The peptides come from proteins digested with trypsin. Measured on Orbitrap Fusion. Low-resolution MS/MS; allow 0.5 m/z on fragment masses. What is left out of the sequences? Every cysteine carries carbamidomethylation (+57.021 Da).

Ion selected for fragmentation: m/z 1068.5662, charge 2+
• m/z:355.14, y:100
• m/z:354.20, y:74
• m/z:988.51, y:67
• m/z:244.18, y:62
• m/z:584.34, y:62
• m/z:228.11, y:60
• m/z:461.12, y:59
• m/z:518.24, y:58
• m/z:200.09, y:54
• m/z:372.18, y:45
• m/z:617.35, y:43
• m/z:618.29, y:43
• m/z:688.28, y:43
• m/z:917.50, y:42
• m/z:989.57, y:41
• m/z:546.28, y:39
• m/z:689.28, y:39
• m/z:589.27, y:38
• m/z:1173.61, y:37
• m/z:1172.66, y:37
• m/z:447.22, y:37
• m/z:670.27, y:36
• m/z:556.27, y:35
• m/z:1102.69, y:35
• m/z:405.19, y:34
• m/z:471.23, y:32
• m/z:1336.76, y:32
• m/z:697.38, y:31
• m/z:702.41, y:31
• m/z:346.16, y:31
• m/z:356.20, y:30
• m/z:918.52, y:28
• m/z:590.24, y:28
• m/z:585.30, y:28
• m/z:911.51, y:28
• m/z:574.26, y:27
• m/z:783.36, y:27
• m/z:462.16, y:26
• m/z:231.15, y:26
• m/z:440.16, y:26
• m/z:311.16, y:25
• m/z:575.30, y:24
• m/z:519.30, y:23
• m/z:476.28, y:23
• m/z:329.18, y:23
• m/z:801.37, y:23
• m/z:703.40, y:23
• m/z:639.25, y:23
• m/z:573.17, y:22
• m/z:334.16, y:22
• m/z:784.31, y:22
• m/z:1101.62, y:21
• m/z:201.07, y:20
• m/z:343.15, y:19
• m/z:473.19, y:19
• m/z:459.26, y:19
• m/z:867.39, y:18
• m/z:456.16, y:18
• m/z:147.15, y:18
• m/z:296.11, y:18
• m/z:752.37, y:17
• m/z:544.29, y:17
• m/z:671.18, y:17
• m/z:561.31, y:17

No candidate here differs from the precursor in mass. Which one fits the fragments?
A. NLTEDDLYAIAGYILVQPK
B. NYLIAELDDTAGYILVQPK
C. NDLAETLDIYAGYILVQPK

NLTEDDLYAIAGYILVQPK (A).

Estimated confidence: 99%
What each peak is: 354.20: y3-H2O; 988.51: y9; 244.18: y2; 584.34: y5; 228.11: b2; 200.09: a2; 372.18: y3; 688.28: b6; 917.50: y8; 989.57: y9 M+1; 1172.66: y11; 670.27: b6-H2O; 556.27: b5-NH3; 471.23: y4; 697.38: y6; 918.52: y8 M+1; 585.30: y5 M+1; 783.36: b7-H2O; 440.16: b4-H2O; 311.16: b3-H2O; 329.18: b3; 801.37: b7; 573.17: b5; 1101.62: y10; 147.15: y1